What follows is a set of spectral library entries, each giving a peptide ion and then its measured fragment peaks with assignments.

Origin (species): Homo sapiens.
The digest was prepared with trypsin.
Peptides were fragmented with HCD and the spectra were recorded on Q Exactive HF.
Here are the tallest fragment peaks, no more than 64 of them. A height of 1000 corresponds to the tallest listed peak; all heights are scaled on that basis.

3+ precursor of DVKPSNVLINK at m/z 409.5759
86.10: 1000 imm L/I; 87.06: 40 imm N; 88.04: 26 a1; 101.07: 26; 102.06: 21; 110.07: 51; 120.08: 135; 129.10: 372 y1-H2O
130.09: 242 y1-NH3; 136.08: 225; 143.12: 22; 147.11: 907 y1; 157.13: 31; 158.09: 20; 159.08: 29; 173.13: 49
175.12: 123; 185.16: 97 internal-VL-CO; 187.11: 103 a2; 199.18: 124 internal-LI-CO; 201.12: 61; 202.08: 22 internal-SN; 213.16: 36 internal-VL; 215.10: 30 b2
223.11: 40; 226.12: 34; 227.18: 32 internal-LI; 228.13: 28 internal-IN; 235.11: 20; 235.14: 428; 244.13: 28 y2-NH3; 245.12: 23
246.11: 24; 246.18: 146; 251.10: 49; 258.15: 21; 261.16: 122 y2; 263.14: 175; 276.16: 27; 290.11: 43
296.20: 149; 315.17: 45; 348.19: 20; 374.24: 88 y3; 389.24: 28; 391.21: 31; 392.19: 83; 412.27: 20
481.28: 31; 487.32: 83 y4; 507.76: 27; 559.33: 60; 571.32: 34; 573.32: 32; 589.34: 29; 590.34: 46
607.29: 53; 616.37: 43; 633.33: 26; 641.33: 61 b6; 644.42: 32; 672.42: 39; 703.40: 175; 773.37: 23
Conf.: very high, 99%

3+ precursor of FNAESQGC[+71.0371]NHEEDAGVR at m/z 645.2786
147.11: 207; 156.08: 93; 158.09: 144 y1-NH3; 175.10: 95; 175.12: 1000 y1; 201.09: 135 internal-AE; 205.46: 123; 216.10: 86 internal-SQ
217.10: 260; 234.12: 152 a2; 242.15: 169; 245.09: 137 b2-NH3; 252.14: 148; 258.14: 82; 262.12: 467 b2; 288.13: 81
291.17: 147; 295.15: 304; 303.40: 129; 312.18: 107; 333.16: 108 b3; 402.25: 419 y4; 403.24: 112; 404.25: 318
417.18: 92; 459.20: 99; 470.75: 147; 471.24: 278; 487.19: 93; 528.27: 82; 528.76: 95; 571.77: 105
585.32: 107; 592.30: 87; 592.79: 109; 600.75: 90 y10^2; 627.34: 97; 628.32: 857; 629.26: 305 y11^2; 636.30: 199
636.79: 332; 675.37: 90; 684.79: 138 y12-NH3^2; 685.78: 99; 728.31: 101 y13-NH3^2; 736.82: 538 y13^2; 746.39: 85; 775.35: 240 y7
792.32: 198 y14-H2O^2; 799.37: 93; 801.33: 164 y14^2; 801.83: 193 y14^2 13C; 803.43: 336; 804.42: 139; 828.34: 129 y15-NH3^2; 836.85: 444 y15^2
893.87: 162 y16^2; 912.42: 153 y8; 913.41: 151; 1026.47: 142 y9; 1027.46: 83; 1110.54: 393; 1144.50: 88; 1257.52: 176 y11
Conf.: very high, 99%

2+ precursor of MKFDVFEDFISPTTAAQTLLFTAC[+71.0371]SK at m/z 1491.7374
327.20: 77; 407.21: 63 b3; 408.19: 170 y3; 438.27: 60; 479.23: 164 y4; 509.34: 67; 518.26: 66; 522.24: 131 b4
537.34: 154; 580.27: 271 y5; 621.31: 172 b5; 633.39: 84; 650.43: 108; 727.34: 378 y6; 740.37: 59; 753.30: 74
768.37: 122 b6; 840.43: 277 y7; 897.41: 128; 953.51: 129 y8; 1012.44: 263 b8; 1054.56: 197 y9; 1131.53: 71; 1141.53: 69
1159.51: 301 b9; 1167.57: 343; 1168.06: 169; 1182.62: 109 y10; 1224.12: 74; 1244.62: 78; 1253.66: 215 y11; 1254.64: 131
1272.60: 449 b10; 1324.70: 113 y12; 1329.17: 139; 1334.20: 67; 1341.62: 96 b11-H2O; 1343.65: 77; 1359.63: 334 b11; 1425.75: 87 y13
1482.73: 78 p-H2O^2; 1483.69: 131; 1493.63: 82; 1605.84: 63 y15-H2O; 1622.78: 77; 1623.84: 794 y15; 1639.86: 69; 1692.87: 63 y16-H2O
1710.88: 1000 y16; 1823.97: 251 y17; 1824.94: 184; 1971.04: 201 y18; 1973.00: 65; 2016.99: 116; 2074.02: 112; 2086.06: 163 y19
2215.10: 105 y20; 2256.19: 61; 2257.10: 71; 2317.11: 101; 2334.13: 844; 2362.18: 147 y21; 2404.21: 67; 2447.23: 64
Conf.: very high, 99%

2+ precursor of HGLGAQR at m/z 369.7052
60.05: 11; 60.06: 10; 70.07: 90; 72.08: 21; 74.06: 17; 75.06: 14; 83.06: 11; 84.04: 45 imm Q-NH3
84.08: 70; 86.10: 42 imm L/I; 88.04: 10; 101.07: 27 imm Q; 102.06: 15; 110.07: 1000 imm H; 112.09: 32 imm R-NH3; 115.09: 12
116.07: 15; 129.10: 102; 130.09: 13; 136.08: 18; 138.07: 34; 141.10: 10; 147.11: 17; 158.09: 38 y1-NH3
167.09: 48 a2; 175.12: 196 y1; 195.09: 229 b2; 240.13: 10; 269.12: 14; 272.17: 82; 286.15: 30 y2-NH3; 290.16: 65 b3-H2O
308.17: 29 b3; 341.22: 20; 360.70: 53 p-H2O^2; 414.21: 18 y4-NH3; 431.24: 117 y4; 436.23: 33 b5; 453.26: 12; 544.32: 158 y5
564.29: 14 b6; 584.32: 26 y6-NH3; 601.34: 537 y6
Conf.: very high, 99%